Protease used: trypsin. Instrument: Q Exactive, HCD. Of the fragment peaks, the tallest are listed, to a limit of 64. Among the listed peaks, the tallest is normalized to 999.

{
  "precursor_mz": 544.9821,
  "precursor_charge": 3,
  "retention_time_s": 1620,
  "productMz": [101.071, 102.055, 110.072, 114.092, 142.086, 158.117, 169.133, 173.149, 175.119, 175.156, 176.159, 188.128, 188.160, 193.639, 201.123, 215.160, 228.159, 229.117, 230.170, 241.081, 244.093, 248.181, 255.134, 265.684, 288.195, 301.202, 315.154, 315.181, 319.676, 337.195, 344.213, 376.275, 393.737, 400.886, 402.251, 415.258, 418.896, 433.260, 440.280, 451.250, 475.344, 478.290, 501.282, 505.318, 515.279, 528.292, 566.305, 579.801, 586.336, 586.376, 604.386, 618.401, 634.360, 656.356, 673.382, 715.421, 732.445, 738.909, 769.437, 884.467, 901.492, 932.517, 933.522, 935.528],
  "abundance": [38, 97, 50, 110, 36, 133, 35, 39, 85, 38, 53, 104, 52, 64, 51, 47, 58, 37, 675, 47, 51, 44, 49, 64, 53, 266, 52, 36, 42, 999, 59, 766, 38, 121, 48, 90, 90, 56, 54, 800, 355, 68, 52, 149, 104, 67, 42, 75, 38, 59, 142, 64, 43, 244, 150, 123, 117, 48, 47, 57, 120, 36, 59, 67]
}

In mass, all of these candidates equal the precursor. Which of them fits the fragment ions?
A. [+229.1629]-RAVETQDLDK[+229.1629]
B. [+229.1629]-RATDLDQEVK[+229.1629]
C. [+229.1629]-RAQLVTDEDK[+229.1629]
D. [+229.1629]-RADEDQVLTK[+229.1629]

Candidate B. A count of matched b and y ions gives 5 for A, 12 for B, 2 for C and 2 for D.

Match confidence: almost certain
Annotated peaks: 376.275 is y1+, 475.344 is y2+, 604.386 is y3+, 732.445 is y4+, 193.639 is b1++, 673.382 is b4+, 337.195 is b4++, 393.737 is b5++, 901.492 is b6+, 451.250 is b6++, 515.279 is b7++, 579.801 is b8++, 586.376 is y3-H2O+, 715.421 is y4-NH3+, 440.280 is b2-NH3+, 656.356 is b4-NH3+, 769.437 is b5-NH3+, 884.467 is b6-NH3+, 201.123 is DL-CO internal, 229.117 is DL internal, 244.093 is DQ internal, 101.071 is Q immonium, 102.055 is E immonium, 230.170 is whole tag